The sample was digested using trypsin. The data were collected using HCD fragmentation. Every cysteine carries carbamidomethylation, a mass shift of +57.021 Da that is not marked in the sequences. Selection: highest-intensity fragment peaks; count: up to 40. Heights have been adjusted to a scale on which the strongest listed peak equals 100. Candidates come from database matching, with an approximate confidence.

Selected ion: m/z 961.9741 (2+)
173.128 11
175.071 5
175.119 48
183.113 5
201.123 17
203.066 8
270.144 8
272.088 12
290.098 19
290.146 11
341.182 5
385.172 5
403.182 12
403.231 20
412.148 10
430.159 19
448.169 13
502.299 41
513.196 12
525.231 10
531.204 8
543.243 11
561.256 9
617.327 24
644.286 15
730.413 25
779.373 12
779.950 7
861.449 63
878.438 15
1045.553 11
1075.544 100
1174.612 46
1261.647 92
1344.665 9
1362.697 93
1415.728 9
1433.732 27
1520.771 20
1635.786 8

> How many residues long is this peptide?
A total of 18 residues.

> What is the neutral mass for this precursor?
First m/z − 1.00728, then × 2: 1921.934 Da.

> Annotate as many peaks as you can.
| m/z | ion |
|---|---|
| 175.12 | y(1) |
| 290.15 | y(2) |
| 403.23 | y(3) |
| 502.30 | y(4) |
| 617.33 | y(5) |
| 730.41 | y(6) |
| 861.45 | y(7) |
| 1075.54 | y(9) |
| 1174.61 | y(10) |
| 1261.65 | y(11) |
| 1362.70 | y(12) |
| 1433.73 | y(13) |
| 1520.77 | y(14) |
| 1635.79 | y(15) |
| 201.12 | b(2) |
| 403.18 | b(4) |
| 561.26 | b(6) |
| 1415.73 | y(13)-H2O |
| 183.11 | b(2)-H2O |
| 270.14 | b(3)-H2O |
| 385.17 | b(4)-H2O |
| 543.24 | b(6)-H2O |
| 644.29 | b(7)-H2O |
| 173.13 | a(2) |
| 175.07 | int(SS) |
| 203.07 | int(SD) |
| 272.09 | int(SSD-H2O) |
| 290.10 | int(SSD) |

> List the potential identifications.
LSSDSATSVDVMLDVIDR - confident, 99%

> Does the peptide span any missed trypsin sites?
There are none.